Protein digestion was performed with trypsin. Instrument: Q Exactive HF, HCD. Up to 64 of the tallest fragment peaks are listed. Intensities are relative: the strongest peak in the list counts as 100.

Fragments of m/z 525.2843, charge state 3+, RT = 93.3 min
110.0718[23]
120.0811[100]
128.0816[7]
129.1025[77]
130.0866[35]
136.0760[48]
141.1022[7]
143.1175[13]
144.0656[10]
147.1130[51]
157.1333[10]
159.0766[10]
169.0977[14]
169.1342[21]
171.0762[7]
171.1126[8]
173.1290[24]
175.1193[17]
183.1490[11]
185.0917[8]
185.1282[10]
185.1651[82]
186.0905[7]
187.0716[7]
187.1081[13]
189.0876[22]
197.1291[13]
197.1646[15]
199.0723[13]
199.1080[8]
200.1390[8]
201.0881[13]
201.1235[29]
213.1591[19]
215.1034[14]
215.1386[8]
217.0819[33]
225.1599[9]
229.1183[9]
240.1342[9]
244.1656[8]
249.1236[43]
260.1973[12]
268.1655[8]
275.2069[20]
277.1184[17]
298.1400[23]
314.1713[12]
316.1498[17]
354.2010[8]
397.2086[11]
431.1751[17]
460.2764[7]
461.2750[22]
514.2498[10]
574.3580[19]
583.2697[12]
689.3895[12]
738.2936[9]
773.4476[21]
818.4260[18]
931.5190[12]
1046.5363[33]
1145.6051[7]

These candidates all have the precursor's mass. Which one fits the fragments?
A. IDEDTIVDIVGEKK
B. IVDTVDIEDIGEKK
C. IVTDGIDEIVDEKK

Option B: IVDTVDIEDIGEKK. b and y ion matches: 4 for A, 10 for B and 4 for C.

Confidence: firm
Annotated peaks:
  147.1130 y1
  275.2069 y2
  461.2750 y4
  574.3580 y5
  689.3895 y6
  818.4260 y7
  931.5190 y8
  1046.5363 y9
  1145.6051 y10
  213.1591 b2
  129.1025 y1-H2O
  130.0866 y1-NH3
  185.1651 a2
  298.1400 internal VDT-H2O
  316.1498 internal VDT
  431.1751 internal DTVD